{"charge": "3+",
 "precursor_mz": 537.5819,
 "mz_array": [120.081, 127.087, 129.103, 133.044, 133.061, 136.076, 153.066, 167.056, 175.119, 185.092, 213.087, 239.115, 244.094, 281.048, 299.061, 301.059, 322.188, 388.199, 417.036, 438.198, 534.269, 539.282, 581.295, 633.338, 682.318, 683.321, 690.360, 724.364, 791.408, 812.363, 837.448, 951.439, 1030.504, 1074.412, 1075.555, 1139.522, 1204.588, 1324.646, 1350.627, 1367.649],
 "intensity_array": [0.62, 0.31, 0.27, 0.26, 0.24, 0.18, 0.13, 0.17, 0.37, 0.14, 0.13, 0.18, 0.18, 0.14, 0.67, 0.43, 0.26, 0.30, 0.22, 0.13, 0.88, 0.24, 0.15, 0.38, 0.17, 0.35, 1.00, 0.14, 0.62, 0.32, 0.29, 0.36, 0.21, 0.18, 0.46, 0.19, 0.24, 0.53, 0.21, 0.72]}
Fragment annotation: no assignments
Proposed peptide: no reliable match
Precursor neutral mass: 1609.724 Da

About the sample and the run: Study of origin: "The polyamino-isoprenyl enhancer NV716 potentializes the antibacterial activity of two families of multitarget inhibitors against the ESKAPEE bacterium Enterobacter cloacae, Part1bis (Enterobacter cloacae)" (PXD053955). Origin (species): Enterobacter cloacae. Sample conditions: strain: ATCC 23355; material: cell lysate; extract: streptavidin enrichment of click-labelled proteins. The proteins were cleaved with trypsin. Acquisition was done on Q Exactive Plus. Fragments with a clear isotope pattern were recalculated as singly charged ions.